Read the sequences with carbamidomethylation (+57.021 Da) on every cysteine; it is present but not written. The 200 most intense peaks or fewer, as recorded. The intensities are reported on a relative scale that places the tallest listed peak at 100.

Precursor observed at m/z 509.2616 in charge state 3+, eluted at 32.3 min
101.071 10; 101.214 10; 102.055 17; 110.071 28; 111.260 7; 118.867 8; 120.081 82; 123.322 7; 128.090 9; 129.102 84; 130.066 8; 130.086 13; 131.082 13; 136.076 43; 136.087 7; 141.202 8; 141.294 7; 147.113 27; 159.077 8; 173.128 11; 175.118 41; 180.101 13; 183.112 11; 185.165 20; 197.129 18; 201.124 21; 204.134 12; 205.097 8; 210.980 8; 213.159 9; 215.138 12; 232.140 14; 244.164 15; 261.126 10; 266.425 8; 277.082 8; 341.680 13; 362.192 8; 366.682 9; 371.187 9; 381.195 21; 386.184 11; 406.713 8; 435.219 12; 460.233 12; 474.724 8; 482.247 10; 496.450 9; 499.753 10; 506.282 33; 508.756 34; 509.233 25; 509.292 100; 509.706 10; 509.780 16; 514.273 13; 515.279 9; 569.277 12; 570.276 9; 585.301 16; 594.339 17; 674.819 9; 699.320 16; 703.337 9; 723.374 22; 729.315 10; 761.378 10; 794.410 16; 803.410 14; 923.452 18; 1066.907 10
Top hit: KDLVM(+15.99)EAEYQKR (90%)
PTMs: oxidation on M5 | Elemental formula: C65H108N18O22S | Theoretical neutral mass: 1524.7606 Da | Precursor error: +1.5 ppm | Backbone bonds with an ion: 5 of 11
Matched peaks:
mz,ion
136.076,immonium Y
175.118,y1
723.374,y5
923.452,y7
102.055,immonium E
594.339,y4
585.301,b5-H2O
794.410,y6
101.071,immonium Q
366.682,b6++
362.192,y5++

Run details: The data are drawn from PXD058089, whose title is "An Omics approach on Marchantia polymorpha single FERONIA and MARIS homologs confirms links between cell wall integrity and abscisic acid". Species: Marchantia polymorpha. Experimental condition: run type: fraction series; material: thallus with rhizoids; pooled conditions: Tak-1, Tak-2, Mpfer-1, Mpmri-1; extract: strong cation exchange fractionation; fraction: SCX fraction 8. The proteins were cleaved with trypsin. The instrument in this experiment was Q Exactive Plus; ions were fragmented by HCD.